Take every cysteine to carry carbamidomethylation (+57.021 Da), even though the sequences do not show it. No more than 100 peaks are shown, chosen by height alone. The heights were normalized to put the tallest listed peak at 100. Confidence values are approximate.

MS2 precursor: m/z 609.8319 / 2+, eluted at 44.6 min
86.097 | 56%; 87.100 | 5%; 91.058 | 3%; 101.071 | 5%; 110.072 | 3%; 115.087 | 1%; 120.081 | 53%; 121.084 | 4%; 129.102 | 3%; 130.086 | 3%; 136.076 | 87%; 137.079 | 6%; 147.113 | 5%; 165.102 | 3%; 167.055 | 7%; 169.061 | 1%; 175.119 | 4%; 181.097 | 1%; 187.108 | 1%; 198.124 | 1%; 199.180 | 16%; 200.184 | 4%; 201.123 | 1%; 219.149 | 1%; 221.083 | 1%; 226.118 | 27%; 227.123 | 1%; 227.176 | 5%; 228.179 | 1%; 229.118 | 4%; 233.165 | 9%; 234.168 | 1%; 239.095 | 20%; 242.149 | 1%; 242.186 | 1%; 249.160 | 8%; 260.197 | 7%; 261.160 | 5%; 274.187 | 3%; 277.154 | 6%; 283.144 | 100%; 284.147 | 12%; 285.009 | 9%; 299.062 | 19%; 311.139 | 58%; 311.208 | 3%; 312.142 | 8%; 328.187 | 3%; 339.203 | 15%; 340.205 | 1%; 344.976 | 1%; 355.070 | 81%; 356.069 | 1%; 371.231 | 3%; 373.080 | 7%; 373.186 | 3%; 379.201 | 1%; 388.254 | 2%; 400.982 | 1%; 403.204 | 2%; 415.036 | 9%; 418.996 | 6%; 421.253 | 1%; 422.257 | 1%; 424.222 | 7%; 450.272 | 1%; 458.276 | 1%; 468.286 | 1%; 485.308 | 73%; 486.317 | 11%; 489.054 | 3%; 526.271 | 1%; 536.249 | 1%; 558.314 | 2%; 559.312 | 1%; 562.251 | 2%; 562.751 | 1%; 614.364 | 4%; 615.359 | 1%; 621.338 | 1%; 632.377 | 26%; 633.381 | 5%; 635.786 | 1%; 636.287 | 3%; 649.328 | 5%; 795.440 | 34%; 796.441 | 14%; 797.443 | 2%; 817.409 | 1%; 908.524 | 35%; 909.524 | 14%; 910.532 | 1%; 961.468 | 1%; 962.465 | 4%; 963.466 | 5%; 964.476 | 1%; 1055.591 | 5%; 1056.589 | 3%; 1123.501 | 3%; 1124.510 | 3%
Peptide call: YFIYFPQIK
Estimated confidence: confident
Chemical formula: C64H87N11O13 | Theoretical neutral mass: 1217.6485 Da | Mass error: +0.6 ppm | Intensity explained: 72% | Protein: Abasic site processing protein HMCES (HMCES, Q96FZ2) | Protein positions: 140-148 | Taxon: Homo sapiens | Residues whose order the peaks leave open: none
Assigned peaks:
86.097: immonium L/I
87.100: immonium L/I 13C
101.071: immonium Q
120.081: immonium F
121.084: immonium F 13C
129.102: y1-H2O
130.086: y1-NH3
136.076: immonium Y
137.079: immonium Y 13C
147.113: y1
198.124: int(PQ-CO)
226.118: int(PQ)
227.123: int(PQ) 13C
233.165: int(FI-CO)
234.168: int(FI-CO) 13C
242.149: int(QI)
242.186: y2-H2O
249.160: int(IY-CO)
260.197: y2
261.160: int(FI)
277.154: int(IY)
283.144: a2
284.147: a2 13C
311.139: b2
312.142: b2 13C
339.203: int(PQI)
340.205: int(PQI) 13C
371.231: y3-NH3
373.186: int(FPQ)
388.254: y3
424.222: b3
468.286: y4-NH3
485.308: y4
536.249: int(YFPQ)
632.377: y5
633.381: y5 13C
795.440: y6
796.441: y6 13C
797.443: y6 13C2
908.524: y7
909.524: y7 13C
910.532: y7 13C2
1055.591: y8
1056.589: y8 13C

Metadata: Derived from Homo sapiens. Sample conditions: run type: fraction series; strain: MHCC97H; material: cells; health: hepatocellular carcinoma; method: Q Exactive, data-dependent LC-MS/MS; fraction: fraction 20. Which fragmentation method? HCD.